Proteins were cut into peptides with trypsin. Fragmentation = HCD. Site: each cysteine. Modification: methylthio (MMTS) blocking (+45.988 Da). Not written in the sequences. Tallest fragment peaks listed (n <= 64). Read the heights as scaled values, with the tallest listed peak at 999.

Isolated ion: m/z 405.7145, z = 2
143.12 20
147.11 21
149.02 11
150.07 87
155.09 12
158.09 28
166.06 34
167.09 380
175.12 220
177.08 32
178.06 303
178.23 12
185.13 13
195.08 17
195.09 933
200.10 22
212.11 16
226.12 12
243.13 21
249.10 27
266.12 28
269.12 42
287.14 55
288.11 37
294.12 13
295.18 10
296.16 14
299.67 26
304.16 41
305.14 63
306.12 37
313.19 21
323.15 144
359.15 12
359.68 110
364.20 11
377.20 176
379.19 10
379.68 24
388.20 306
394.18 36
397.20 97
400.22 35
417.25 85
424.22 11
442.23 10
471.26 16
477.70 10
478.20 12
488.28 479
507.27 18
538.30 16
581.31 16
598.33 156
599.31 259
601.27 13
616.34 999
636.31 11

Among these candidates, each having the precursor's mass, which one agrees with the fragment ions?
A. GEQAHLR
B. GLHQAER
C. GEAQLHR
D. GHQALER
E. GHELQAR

GHQALER, listed as D. Matched b and y ion counts: 3 for A, 5 for B, 3 for C, 11 for D and 5 for E.

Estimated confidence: 99%
Peak annotations: y1 175.12 | y2 304.16 | y3 417.25 | y4 488.28 | y5 616.34 | y6++ 377.20 | b2 195.09 | b3 323.15 | b4 394.18 | b5 507.27 | b6 636.31 | y1-NH3 158.09 | y2-NH3 287.14 | y3-NH3 400.22 | y4-NH3 471.26 | y5-H2O 598.33 | y5-NH3 599.31 | y5-H2O++ 299.67 | b2-H2O 177.08 | b3-H2O 305.14 | b3-NH3 306.12 | a2 167.09 | prec-NH3++ 397.20 | AL internal 185.13 | QA internal 200.10 | LE internal 243.13 | HQ internal 266.12 | QAL internal 313.19 | QALE internal 442.23